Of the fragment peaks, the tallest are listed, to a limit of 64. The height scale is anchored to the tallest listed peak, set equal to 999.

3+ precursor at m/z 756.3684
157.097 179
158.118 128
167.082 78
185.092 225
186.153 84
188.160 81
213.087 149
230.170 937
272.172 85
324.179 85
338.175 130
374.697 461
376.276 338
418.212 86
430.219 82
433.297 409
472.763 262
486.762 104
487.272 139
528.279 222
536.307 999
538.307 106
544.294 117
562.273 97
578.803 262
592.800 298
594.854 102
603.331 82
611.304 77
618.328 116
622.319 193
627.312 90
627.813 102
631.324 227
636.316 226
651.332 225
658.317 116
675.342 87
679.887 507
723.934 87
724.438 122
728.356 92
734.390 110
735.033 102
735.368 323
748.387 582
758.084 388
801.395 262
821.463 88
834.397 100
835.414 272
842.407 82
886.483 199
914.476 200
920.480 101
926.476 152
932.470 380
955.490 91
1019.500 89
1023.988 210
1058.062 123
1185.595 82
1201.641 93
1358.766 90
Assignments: y1 376.28 | y2 536.31 | y3 651.33 | y4 748.39 | y4 2+ 374.70 | y5 835.41 | y5 2+ 418.21 | y6 932.47 | y7 1019.50 | b3 675.34 | b3 2+ 338.18 | b5 2+ 430.22 | b6 2+ 486.76 | b3-NH3 658.32 | b5-NH3 842.41 | b6-NH3 955.49 | precursor-CH4SO 3+ 735.03 | tag ion 230.17
Suggested sequence: (+229.16)-C(+57.02)REPSLM(+15.99)ESPSPDC(+57.02)K(+229.16) (99%)
Formula: C87[13C]8H157N23[15N]2O32S3; Monoisotopic mass: 2266.0798 Da; Bonds covered: 10 of 14; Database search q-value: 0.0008

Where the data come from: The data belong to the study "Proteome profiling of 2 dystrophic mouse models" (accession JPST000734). Sampled organism(s): Mus musculus. Conditions of this sample: strain: C57BL/6 background; material: tibialis anterior muscle; health: mixed: healthy and Duchenne muscular dystrophy models; time: 16 weeks of age; multiplexed genotypes: wild type, mdx, mdx52 (3 mice each); fraction: IEF fraction 59. Peptides were produced with trypsin as the protease. The fragmentation method was HCD, and the measurements were made on Q Exactive.